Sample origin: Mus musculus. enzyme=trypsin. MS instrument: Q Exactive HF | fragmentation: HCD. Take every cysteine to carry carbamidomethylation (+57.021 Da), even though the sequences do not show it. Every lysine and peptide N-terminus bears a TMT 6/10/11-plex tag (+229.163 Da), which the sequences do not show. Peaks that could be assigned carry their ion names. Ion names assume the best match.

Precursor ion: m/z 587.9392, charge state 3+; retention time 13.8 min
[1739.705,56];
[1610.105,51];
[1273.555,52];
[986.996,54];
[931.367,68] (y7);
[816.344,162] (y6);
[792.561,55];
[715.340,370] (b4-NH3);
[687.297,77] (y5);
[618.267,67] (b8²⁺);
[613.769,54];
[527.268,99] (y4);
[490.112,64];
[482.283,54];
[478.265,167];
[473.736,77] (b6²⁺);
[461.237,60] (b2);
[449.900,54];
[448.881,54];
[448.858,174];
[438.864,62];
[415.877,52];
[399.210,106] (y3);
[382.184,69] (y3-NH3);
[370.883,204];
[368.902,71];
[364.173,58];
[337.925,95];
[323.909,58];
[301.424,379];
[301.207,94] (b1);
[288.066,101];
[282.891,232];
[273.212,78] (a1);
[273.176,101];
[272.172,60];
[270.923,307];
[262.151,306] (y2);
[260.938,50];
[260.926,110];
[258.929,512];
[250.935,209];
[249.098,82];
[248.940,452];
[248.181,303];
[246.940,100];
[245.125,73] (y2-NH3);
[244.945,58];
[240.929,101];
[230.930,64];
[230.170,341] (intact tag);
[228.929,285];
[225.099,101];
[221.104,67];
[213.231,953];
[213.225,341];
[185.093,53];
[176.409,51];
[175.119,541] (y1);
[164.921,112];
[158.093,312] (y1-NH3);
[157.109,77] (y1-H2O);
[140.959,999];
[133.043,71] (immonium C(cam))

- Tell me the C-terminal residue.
  R, arginine.

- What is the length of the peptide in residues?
  12 residues in total.

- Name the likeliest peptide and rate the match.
  ACRDVDECQHSR (99%)

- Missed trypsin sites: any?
  Yes, 1; the enzyme did not cut after R3.